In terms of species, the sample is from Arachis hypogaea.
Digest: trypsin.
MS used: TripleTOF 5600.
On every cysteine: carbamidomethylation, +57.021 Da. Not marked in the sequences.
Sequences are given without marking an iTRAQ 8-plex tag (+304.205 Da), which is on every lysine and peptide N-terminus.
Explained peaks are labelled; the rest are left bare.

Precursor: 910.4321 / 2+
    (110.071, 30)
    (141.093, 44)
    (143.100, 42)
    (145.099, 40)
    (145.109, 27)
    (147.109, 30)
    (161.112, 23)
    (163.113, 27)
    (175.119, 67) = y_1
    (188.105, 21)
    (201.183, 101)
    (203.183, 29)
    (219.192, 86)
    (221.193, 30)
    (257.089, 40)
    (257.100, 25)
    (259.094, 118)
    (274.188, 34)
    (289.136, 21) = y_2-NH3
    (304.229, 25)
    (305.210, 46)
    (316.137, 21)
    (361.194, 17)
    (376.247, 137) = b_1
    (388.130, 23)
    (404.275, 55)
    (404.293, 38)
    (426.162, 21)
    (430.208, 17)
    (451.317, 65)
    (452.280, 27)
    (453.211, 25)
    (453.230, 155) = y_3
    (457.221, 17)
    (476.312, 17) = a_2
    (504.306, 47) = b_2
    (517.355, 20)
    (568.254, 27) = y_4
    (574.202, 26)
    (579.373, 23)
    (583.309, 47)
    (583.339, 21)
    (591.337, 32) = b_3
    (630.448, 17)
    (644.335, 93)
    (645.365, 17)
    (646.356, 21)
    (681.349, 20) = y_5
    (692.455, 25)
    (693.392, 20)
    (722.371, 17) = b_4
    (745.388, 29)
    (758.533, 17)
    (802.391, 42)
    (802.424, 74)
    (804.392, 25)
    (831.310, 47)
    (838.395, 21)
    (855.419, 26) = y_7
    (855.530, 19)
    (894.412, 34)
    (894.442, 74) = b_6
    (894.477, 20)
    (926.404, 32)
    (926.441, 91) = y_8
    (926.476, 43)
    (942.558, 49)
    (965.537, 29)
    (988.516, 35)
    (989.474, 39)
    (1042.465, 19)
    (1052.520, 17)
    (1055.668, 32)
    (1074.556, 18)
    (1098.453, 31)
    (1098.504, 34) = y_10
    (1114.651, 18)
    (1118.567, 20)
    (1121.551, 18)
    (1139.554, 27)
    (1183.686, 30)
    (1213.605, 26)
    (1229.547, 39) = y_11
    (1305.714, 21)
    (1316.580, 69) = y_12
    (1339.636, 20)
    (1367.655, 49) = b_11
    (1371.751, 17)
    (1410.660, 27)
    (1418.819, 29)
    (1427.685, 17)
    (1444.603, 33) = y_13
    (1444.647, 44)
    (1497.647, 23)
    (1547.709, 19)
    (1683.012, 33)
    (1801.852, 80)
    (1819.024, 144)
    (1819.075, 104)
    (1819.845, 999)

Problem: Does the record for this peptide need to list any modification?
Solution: No reportable modification.

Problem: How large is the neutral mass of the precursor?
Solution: Mass (neutral) 1818.850 Da, computed as (m/z − 1.00728) × 2.

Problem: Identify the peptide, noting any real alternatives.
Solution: AQSMGDASSLDFMR
P(correct): 99%